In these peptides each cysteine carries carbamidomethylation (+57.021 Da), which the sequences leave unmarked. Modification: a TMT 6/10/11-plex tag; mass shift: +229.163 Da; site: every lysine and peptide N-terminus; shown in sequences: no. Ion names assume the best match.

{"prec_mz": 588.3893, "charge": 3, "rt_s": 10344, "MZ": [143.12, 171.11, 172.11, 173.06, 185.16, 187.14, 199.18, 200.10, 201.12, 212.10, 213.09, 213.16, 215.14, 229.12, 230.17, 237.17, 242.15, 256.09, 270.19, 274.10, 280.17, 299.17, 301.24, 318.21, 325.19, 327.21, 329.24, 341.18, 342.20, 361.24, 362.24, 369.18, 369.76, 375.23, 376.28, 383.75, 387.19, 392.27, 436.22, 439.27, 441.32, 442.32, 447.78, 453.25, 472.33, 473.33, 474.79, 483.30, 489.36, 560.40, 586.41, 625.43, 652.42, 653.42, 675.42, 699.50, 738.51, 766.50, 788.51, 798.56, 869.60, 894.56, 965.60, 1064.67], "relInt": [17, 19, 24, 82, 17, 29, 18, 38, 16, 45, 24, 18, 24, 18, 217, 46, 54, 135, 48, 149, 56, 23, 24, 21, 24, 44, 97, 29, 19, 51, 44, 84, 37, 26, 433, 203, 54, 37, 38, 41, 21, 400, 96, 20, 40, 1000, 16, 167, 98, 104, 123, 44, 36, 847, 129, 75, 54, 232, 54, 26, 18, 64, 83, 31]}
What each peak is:
- y2, 473.33
- b4, 653.42
- y1, 376.28
- b2, 442.32
- b5, 766.50
- whole tag, 230.17
- y3, 586.41
- b1, 329.24
- b7, 965.60
- y4, 699.50
- b6, 894.56
- int IQ, 242.15
- a5, 738.51
- y2^2, 237.17
- int PN, 212.10
- a4, 625.43
- int QA, 200.10
- b8, 1064.67
- y5, 798.56
- a1, 301.24
- int QA-CO, 172.11
- int LPN, 325.19
- int QAV, 299.17
- int PNIQ, 453.25
- int AV, 171.11
- y6, 869.60
- int VL, 213.16
- int VL-CO, 185.16
- int AV-CO, 143.12
Candidate: VLPNIQAVLLPK
Match probability: 99%
Formula: C78[13C]8H149N17[15N]2O19 | Calculated monoisotopic mass: 1762.1486 Da | Mass error: -1.4 ppm | Matched intensity: 66% | Termini: one end was not made by the enzyme | Stretches of unproven order: P3-N4

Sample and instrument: Sampled organism(s): Homo sapiens. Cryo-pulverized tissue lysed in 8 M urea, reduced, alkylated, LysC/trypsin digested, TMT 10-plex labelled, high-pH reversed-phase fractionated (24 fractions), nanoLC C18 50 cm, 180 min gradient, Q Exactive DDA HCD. Conditions of this sample: material: lung tissue; clinical group: never-smoker lung adenocarcinoma without EGFR or ALK alteration; extract: tryptic peptides, high-pH reversed-phase fraction, global proteome; fraction: 8. Digestion was done with trypsin. The peptide ions were fragmented by HCD; the mass spectrometer was Q Exactive.